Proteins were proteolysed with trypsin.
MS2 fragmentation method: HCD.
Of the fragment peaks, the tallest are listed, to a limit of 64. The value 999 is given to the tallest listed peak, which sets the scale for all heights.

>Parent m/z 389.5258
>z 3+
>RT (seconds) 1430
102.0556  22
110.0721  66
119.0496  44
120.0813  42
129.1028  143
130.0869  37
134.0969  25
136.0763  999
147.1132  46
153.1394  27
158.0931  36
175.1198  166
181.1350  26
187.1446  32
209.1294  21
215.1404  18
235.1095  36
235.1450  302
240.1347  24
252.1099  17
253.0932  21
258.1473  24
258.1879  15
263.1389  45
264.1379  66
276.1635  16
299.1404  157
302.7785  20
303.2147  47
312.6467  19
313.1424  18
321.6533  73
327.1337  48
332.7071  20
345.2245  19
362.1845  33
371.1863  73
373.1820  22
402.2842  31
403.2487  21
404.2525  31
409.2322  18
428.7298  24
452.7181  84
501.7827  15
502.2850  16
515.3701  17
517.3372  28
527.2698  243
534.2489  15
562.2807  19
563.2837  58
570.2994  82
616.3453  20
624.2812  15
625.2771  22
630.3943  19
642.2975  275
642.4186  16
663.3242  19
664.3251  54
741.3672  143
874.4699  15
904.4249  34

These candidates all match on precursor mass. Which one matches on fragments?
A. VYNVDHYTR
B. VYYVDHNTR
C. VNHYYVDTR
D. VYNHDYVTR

VYYVDHNTR (B).

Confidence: 99%
Identified fragments:
175.1198	y1
276.1635	y2
527.2698	y4
264.1379	y4^2
642.2975	y5
321.6533	y5^2
741.3672	y6
371.1863	y6^2
904.4249	y7
452.7181	y7^2
534.2489	y8^2
263.1389	b2
158.0931	y1-NH3
373.1820	y3-NH3
624.2812	y5-H2O
625.2771	y5-NH3
312.6467	y5-H2O^2
313.1424	y5-NH3^2
362.1845	y6-H2O^2
235.1450	a2
252.1099	int. HN
253.0932	int. DH
299.1404	int. YY-CO
327.1337	int. YY
110.0721	imm(H)
136.0763	imm(Y)